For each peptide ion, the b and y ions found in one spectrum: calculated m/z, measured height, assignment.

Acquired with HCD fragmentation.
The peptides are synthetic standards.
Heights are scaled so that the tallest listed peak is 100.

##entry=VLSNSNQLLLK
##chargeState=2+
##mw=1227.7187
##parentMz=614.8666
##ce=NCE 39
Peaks
    (1129.6576,9) "y10"
    (1016.5735,100) "y9"
    (929.5414,25) "y8"
    (815.4985,38) "y7"
    (728.4665,23) "y6"
    (614.4236,23) "y5"
    (486.3650,50) "y4"
    (373.2809,51) "y3"
    (300.1918,10) "b3"
    (260.1969,61) "y2"
    (213.1598,82) "b2"
    (147.1128,72) "y1"
//

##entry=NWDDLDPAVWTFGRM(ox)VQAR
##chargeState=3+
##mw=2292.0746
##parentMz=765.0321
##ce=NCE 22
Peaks
    (996.9835,100) "y17²⁺"
    (939.4700,33) "y16²⁺"
    (881.9565,17) "y15²⁺"
    (825.4145,29) "y14²⁺"
    (767.9010,45) "y13²⁺"
    (683.8561,2) "y11²⁺"
    (541.2822,1) "y9²⁺"
    (531.1834,4) "b4"
    (416.1565,6) "b3"
    (301.1295,17) "b2"
    (175.1190,1) "y1"
//

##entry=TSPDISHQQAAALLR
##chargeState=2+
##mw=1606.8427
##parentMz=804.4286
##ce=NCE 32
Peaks
    (1322.7175,13) "y12"
    (1094.6066,70) "y10"
    (1007.5745,49) "y9"
    (870.5156,47) "y8"
    (753.9048,13) "y14²⁺"
    (742.4570,42) "y7"
    (738.3417,9) "b7"
    (710.3888,100) "y13²⁺"
    (614.3984,24) "y6"
    (604.3489,20) "y11²⁺"
    (547.8069,22) "y10²⁺"
    (504.2909,20) "y9²⁺"
    (472.3242,11) "y4"
    (401.1667,12) "b4"
    (288.2030,9) "y2"
    (189.0870,12) "b2"
    (175.1190,29) "y1"
//

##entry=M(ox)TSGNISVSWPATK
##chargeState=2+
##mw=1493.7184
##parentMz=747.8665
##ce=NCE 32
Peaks
    (1347.6903,2) "y13"
    (1246.6426,16) "y12"
    (1159.6106,11) "y11"
    (1102.5891,5) "y10"
    (988.5462,11) "y9"
    (893.4033,1) "b9"
    (875.4622,44) "y8"
    (788.4301,11) "y7"
    (689.3617,25) "y6"
    (620.2708,6) "b6"
    (602.3297,12) "y5"
    (507.1868,7) "b5"
    (416.2504,100) "y4"
    (393.1439,2) "b4"
    (336.1224,4) "b3"
    (319.1976,6) "y3"
    (249.0903,32) "b2"
    (248.1605,15) "y2"
    (147.1128,4) "y1"
//

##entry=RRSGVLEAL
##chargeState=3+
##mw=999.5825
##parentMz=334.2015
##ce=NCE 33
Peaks
    (798.4581,7) "b7"
    (669.4155,9) "b6"
    (556.3314,15) "b5"
    (457.2630,3) "b4"
    (435.2512,7) "b8²⁺"
    (400.2415,42) "b3"
    (399.7327,100) "b7²⁺"
    (335.2114,47) "b6²⁺"
    (313.2095,3) "b2"
    (278.6693,31) "b5²⁺"
    (229.1351,12) "b4²⁺"
    (203.1390,8) "y2"
    (200.6244,3) "b3²⁺"
    (157.1084,2) "b2²⁺"
    (132.1019,60) "y1"
//